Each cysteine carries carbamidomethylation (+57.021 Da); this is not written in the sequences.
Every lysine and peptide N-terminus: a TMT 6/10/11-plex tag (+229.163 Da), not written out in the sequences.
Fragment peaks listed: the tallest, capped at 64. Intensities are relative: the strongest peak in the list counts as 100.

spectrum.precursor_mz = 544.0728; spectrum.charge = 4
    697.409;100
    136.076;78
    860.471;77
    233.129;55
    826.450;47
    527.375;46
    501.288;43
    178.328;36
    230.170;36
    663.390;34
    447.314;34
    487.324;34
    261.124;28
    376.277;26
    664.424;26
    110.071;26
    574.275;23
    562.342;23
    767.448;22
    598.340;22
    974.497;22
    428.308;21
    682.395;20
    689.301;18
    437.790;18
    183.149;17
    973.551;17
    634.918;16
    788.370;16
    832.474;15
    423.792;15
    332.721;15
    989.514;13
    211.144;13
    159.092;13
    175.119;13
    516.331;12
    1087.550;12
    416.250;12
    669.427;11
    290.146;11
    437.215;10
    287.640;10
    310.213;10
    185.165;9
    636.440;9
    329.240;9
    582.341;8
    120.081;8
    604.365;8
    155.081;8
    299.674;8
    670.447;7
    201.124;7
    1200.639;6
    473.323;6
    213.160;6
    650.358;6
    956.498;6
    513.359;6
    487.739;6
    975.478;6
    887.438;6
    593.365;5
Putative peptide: VVVHPLVLLSVVDHFN[Deamidated]R, 0.99
Mods: deamidation on N16
Calculated mass: 2172.2622 Da
Error: -0.0 ppm
Explained intensity: 29%
Cleavages seen: 15 of 16
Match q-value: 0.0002
Observed mass: 2172.262 Da
Peak annotations:
    697.409;100 none
    136.076;78 none
    860.471;77 none
    233.129;55 none
    826.450;47 none
    527.375;46 b3
    501.288;43 none
    178.328;36 none
    230.170;36 tag ion
    663.390;34 none
    447.314;34 none
    487.324;34 b7^2+
    261.124;28 none
    376.277;26 none
    664.424;26 none
    110.071;26 imm. H
    574.275;23 y4
    562.342;23 none
    767.448;22 none
    598.340;22 none
    974.497;22 none
    428.308;21 b2
    682.395;20 none
    689.301;18 y5
    437.790;18 b6^2+
    183.149;17 none
    973.551;17 none
    634.918;16 b10-H2O^2+
    788.370;16 y6
    832.474;15 none
    423.792;15 none
    332.721;15 b4^2+
    989.514;13 none
    211.144;13 none
    159.092;13 none
    175.119;13 y1
    516.331;12 none
    1087.550;12 y9
    416.250;12 none
    669.427;11 none
    290.146;11 y2
    437.215;10 y3
    287.640;10 y4^2+
    310.213;10 internal PLV
    185.165;9 none
    636.440;9 none
    329.240;9 b1
    582.341;8 none
    120.081;8 imm. F
    604.365;8 none
    155.081;8 none
    299.674;8 none
    670.447;7 none
    201.124;7 none
    1200.639;6 y10
    473.323;6 none
    213.160;6 none
    650.358;6 y11^2+
    956.498;6 none
    513.359;6 none
    487.739;6 y8^2+
    975.478;6 none
    887.438;6 y7
    593.365;5 none

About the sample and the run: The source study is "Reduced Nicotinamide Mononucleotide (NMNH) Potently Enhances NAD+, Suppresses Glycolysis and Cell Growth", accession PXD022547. In terms of species, the sample is from Homo sapiens. Recorded for this sample: material: cultured cells. Proteolytic enzyme: trypsin. The peptide ions were fragmented by HCD; the mass spectrometer was Orbitrap Fusion Lumos.